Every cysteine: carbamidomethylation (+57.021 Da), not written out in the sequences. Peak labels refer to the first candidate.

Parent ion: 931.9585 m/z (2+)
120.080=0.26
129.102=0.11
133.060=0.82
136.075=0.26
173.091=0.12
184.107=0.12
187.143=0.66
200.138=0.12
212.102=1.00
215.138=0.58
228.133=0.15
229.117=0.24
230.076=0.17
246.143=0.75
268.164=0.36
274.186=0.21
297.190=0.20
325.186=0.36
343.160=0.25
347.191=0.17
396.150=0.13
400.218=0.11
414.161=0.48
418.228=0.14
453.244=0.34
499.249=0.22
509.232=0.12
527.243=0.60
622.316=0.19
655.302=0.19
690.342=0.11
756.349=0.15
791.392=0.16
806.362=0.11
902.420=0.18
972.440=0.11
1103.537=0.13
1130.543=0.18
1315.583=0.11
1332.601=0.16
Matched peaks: Imm-F (120.080) | y1 (133.060) | int. AT (173.091) | int. PN-CO (184.107) | int. TL-CO (187.143) | int. PN (212.102) | int. TL (215.138) | y2-H2O (228.133) | y2-NH3 (229.117) | int. DN (230.076) | y2 (246.143) | int. PNI (325.186) | int. LDN (343.160) | y3 (347.191) | b4-H2O (396.150) | y4-H2O (400.218) | b4 (414.161) | y4 (418.228) | int. PNIQ (453.244) | a5 (499.249) | b5-H2O (509.232) | b5 (527.243) | b6 (655.302) | b7 (756.349) | b9-H2O (972.440) | b10 (1103.537) | b12-NH3 (1315.583) | b12 (1332.601)
Peptide candidates:
* DSPNIQTSFLDNIATLN (prob. 0.99)
Modifications: none
Molecular formula: C80H127N21O30
Theoretical neutral mass: 1861.9058 Da
Protein: Titin (Ttn, A2ASS6)
Protein positions: 8987-9003
Species: Mus musculus
Neutral mass: 1861.902 Da
Termini: one end was not made by the enzyme
Order not fixed by the main ion series: D1-N4, S8-L10, D11-N12

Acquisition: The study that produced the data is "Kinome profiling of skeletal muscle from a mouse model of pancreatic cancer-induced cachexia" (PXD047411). The material is from Mus musculus. The peptides result from digestion with trypsin. Recorded with HCD fragmentation (instrument: Q Exactive HF).